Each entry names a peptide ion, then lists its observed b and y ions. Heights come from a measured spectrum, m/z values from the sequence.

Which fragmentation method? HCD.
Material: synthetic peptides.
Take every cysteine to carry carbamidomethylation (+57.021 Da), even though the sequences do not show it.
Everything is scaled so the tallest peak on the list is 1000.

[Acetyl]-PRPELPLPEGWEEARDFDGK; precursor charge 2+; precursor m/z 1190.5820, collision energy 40
[147.1128, 40] "y1"
[204.1343, 240] "y2"
[296.1717, 1000] "b2"
[319.1612, 140] "y3"
[466.2296, 120] "y4"
[522.2671, 760] "b4"
[581.2566, 100] "y5"
[635.3511, 340] "b5"
[768.3417, 100] "y13^2"
[808.3948, 270] "y7"
[845.4880, 560] "b7"
[900.4574, 100] "b15^2"
[937.4374, 150] "y8"
[957.9709, 450] "b16^2"
[1071.5834, 370] "b9"
[1089.0186, 980] "b18^2"
[1117.5293, 60] "b19^2"
[1128.6047, 180] "b10"
[1309.5808, 180] "y11"
[1314.6841, 70] "b11"
[1443.7267, 100] "b12"
[1535.6761, 140] "y13"
[1572.7693, 100] "b13"
[1745.8130, 80] "y15"

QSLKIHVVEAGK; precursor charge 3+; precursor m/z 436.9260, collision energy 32
[147.1128, 406] "y1"
[204.1343, 551] "y2"
[216.0979, 58] "b2"
[252.1448, 29] "y5^2"
[275.1714, 884] "y3"
[301.6790, 29] "y6^2"
[329.1819, 43] "b3"
[354.2136, 14] "b6^2"
[370.2085, 478] "y7^2"
[403.7478, 14] "b7^2"
[404.2140, 522] "y4"
[426.7505, 159] "y8^2"
[457.2769, 14] "b4"
[490.7980, 246] "y9^2"
[503.2824, 1000] "y5"
[547.3400, 116] "y10^2"
[581.8326, 58] "b11^2"
[590.8561, 116] "y11^2"
[602.3508, 536] "y6"
[707.4199, 29] "b6"
[739.4097, 203] "y7"
[852.4938, 101] "y8"
[980.5887, 14] "y9"

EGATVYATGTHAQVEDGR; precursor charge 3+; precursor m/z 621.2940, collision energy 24
[187.0713, 30] "b2"
[232.1404, 50] "y2"
[258.1085, 30] "b3"
[359.1561, 20] "b4"
[456.2201, 10] "y8^2"
[458.2245, 20] "b5"
[476.2100, 10] "y4"
[535.2547, 60] "y10^2"
[575.2784, 10] "y5"
[585.7785, 140] "y11^2"
[621.2878, 400] "b6"
[693.8361, 60] "b14^2"
[702.8287, 1000] "y13^2"
[703.3369, 730] "y6"
[752.3630, 190] "y14^2"
[774.3741, 20] "y7"
[802.8868, 120] "y15^2"
[838.4053, 30] "y16^2"
[866.9161, 20] "y17^2"
[911.4330, 10] "y8"

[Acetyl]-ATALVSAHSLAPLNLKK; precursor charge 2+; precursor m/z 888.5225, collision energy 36
[147.1128, 260] "y1"
[215.1026, 180] "b2"
[275.2078, 130] "y2"
[286.1397, 1000] "b3"
[388.2918, 50] "y3"
[399.2238, 500] "b4"
[498.2922, 100] "b5"
[502.3347, 70] "y4"
[585.3243, 90] "b6"
[639.8801, 60] "y12^2"
[712.4716, 290] "y6"
[793.4203, 120] "b8"
[880.4523, 80] "b9"
[896.5928, 70] "y8"
[983.6248, 110] "y9"
[993.5364, 100] "b10"
[1064.5735, 220] "b11"
[1120.6837, 120] "y10"
[1278.7528, 130] "y12"
[1388.7533, 60] "b14"

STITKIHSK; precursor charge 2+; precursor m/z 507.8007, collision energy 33
[147.1128, 270] "y1"
[189.0870, 380] "b2"
[234.1448, 310] "y2"
[302.1711, 40] "b3"
[306.6950, 10] "y5^2"
[357.2189, 80] "y6^2"
[371.2037, 380] "y3"
[391.2320, 20] "b7^2"
[403.2187, 80] "b4"
[413.7609, 290] "y7^2"
[434.7480, 40] "b8^2"
[464.2847, 190] "y8^2"
[484.2878, 300] "y4"
[531.3137, 30] "b5"
[612.3828, 330] "y5"
[644.3978, 110] "b6"
[713.4304, 1000] "y6"
[781.4567, 90] "b7"
[826.5145, 490] "y7"
[868.4887, 80] "b8"

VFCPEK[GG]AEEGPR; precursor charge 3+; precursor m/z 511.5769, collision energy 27
[165.1002, 50] "y3^2"
[175.1190, 30] "y1"
[247.1441, 180] "b2"
[272.1717, 30] "y2"
[329.1932, 180] "y3"
[407.1747, 160] "b3"
[438.2076, 10] "b6^2"
[450.7303, 60] "y7^2"
[458.2358, 220] "y4"
[515.2516, 40] "y8^2"
[563.7780, 1000] "y9^2"
[587.2784, 270] "y5"
[633.2701, 20] "b5"
[643.7933, 810] "y10^2"
[658.3155, 280] "y6"
[717.3275, 160] "y11^2"
[875.4080, 10] "b6"
[900.4534, 80] "y7"
[946.4451, 10] "b7"
[1029.4960, 40] "y8"
[1126.5487, 150] "y9"

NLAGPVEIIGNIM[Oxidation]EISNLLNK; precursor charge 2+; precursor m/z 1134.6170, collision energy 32
[147.1128, 180] "y1"
[228.1343, 1000] "b2"
[261.1557, 600] "y2"
[299.1714, 410] "b3"
[356.1928, 170] "b4"
[374.2398, 340] "y3"
[453.2456, 30] "b5"
[487.3239, 200] "y4"
[552.3140, 150] "b6"
[601.3668, 180] "y5"
[681.3566, 170] "b7"
[688.3988, 650] "y6"
[794.4407, 140] "b8"
[801.4828, 200] "y7"
[930.5255, 160] "y8"
[964.5462, 30] "b10"
[1077.5609, 160] "y9"
[1190.6449, 70] "y10"
[1191.6732, 100] "b12"
[1304.6879, 60] "y11"
[1361.7094, 350] "y12"
[1474.7933, 180] "y13"
[1587.8774, 90] "y14"
[1716.9200, 40] "y15"

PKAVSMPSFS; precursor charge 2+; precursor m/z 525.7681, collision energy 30
[106.0499, 250] "y1"
[226.1550, 310] "b2"
[253.1183, 850] "y2"
[297.1921, 100] "b3"
[307.6702, 30] "b6^2"
[340.1503, 50] "y3"
[356.1965, 70] "b7^2"
[396.2605, 270] "b4"
[399.7126, 220] "b8^2"
[437.2031, 1000] "y4"
[473.2468, 80] "b9^2"
[483.2926, 120] "b5"
[568.2435, 80] "y5"
[614.3331, 920] "b6"
[655.2756, 10] "y6"
[711.3858, 60] "b7"
[798.4178, 730] "b8"
[825.3811, 10] "y8"
[945.4863, 130] "b9"
[953.4761, 50] "y9"

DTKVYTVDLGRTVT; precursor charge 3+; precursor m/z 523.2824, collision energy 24
[120.0655, 290] "y1"
[217.0819, 60] "b2"
[219.1339, 10] "y2"
[323.6978, 160] "y6^2"
[345.1768, 30] "b3"
[354.6818, 60] "b6^2"
[381.2112, 150] "y7^2"
[404.2160, 30] "b7^2"
[430.7455, 30] "y8^2"
[444.2453, 100] "b4"
[461.7295, 150] "b8^2"
[476.2827, 40] "y4"
[518.2715, 10] "b9^2"
[533.3042, 1000] "y5"
[607.3086, 110] "b5"
[624.8328, 40] "b11^2"
[646.3882, 370] "y6"
[675.3566, 270] "b12^2"
[676.3826, 70] "y12^2"
[708.3563, 450] "b6"
[724.8908, 230] "b13^2"
[761.4152, 860] "y7"
[807.4247, 110] "b7"
[860.4836, 40] "y8"
[922.4517, 340] "b8"

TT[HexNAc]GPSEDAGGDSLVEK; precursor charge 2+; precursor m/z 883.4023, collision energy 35
[147.1128, 190] "y1"
[276.1554, 350] "y2"
[375.2238, 400] "y3"
[488.3079, 120] "y4"
[575.3399, 530] "y5"
[652.3043, 490] "y13^2"
[680.8150, 220] "y14^2"
[690.3668, 100] "y6"
[747.3883, 280] "y7"
[804.4098, 1000] "y8"
[875.4469, 870] "y9"
[990.4738, 880] "y10"
[1119.5165, 360] "y11"
[1206.5485, 460] "y12"
[1303.6012, 230] "y13"
[1360.6227, 340] "y14"